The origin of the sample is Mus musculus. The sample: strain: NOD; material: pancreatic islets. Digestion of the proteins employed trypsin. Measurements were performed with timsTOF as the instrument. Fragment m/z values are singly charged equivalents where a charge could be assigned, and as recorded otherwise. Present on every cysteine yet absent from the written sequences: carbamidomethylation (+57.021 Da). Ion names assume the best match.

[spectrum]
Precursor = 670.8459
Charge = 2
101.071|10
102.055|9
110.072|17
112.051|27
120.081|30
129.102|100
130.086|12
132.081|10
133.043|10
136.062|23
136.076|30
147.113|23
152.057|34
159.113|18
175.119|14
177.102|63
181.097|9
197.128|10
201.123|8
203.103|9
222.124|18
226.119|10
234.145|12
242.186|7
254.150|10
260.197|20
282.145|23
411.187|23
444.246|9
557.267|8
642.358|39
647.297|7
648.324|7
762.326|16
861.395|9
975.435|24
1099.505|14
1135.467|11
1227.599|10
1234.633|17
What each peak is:
mz,ion
101.071,immonium Q
120.081,immonium F
129.102,y1-H2O+
130.086,y1-NH3+
147.113,y1+
234.145,y2+
242.186,b2+
444.246,y4-NH3+
1099.505,y9+
1227.599,y10+
Proposed peptide: LKDDNFFQVSK
Estimated probability: 0.90
Modifications: none; Chemical formula: C61H93N15O19; Monoisotopic mass: 1339.6772 Da; Precursor error: +0.0 ppm; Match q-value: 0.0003; Source protein: Riboflavin kinase (Rfk, Q8CFV9); Location: 138-148; Protein's organism: Mus musculus; Observed mass: 1339.677 Da; Order not shown by the fragments: D3-V9